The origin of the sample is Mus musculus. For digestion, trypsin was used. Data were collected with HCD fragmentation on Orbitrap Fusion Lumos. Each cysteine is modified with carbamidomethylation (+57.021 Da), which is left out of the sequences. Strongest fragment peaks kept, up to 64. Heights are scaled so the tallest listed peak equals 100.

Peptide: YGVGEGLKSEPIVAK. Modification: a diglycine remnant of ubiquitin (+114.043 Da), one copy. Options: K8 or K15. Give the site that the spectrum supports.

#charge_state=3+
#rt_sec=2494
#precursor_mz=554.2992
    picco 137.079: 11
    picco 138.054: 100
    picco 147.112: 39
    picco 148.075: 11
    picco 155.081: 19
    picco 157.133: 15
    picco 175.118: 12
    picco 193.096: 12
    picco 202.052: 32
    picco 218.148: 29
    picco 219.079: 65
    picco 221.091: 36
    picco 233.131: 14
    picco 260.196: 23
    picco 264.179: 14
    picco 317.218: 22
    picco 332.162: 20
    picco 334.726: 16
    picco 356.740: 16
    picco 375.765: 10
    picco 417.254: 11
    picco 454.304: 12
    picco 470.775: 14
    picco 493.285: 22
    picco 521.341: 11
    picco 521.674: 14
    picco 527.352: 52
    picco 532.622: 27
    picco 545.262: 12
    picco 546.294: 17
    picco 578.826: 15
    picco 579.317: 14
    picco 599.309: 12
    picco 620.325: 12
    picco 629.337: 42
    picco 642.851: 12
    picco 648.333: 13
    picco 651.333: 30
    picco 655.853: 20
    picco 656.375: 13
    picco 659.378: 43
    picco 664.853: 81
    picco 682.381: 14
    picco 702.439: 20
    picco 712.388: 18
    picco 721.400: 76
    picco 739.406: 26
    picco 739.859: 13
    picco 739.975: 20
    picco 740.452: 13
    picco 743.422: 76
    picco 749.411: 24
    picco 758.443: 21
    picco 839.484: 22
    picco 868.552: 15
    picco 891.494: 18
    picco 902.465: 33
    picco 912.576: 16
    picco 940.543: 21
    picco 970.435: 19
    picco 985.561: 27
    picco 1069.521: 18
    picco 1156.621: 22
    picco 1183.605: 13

Putting the modification on K8 matches y1 at 147.112, y5 at 527.352 and y7 at 743.422; putting it on K15 does not. The modified site is K8, giving YGVGEGLK(gg)SEPIVAK.

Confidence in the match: secure
Explained peaks: 147.112 (y1) | 193.096 (a2) | 218.148 (y2) | 221.091 (b2) | 264.179 (y5^2+) | 317.218 (y3) | 493.285 (y8^2+) | 527.352 (y5) | 642.851 (y11^2+) | 712.388 (y13-NH3^2+) | 743.422 (y7) | 749.411 (y14^2+) | 985.561 (y8)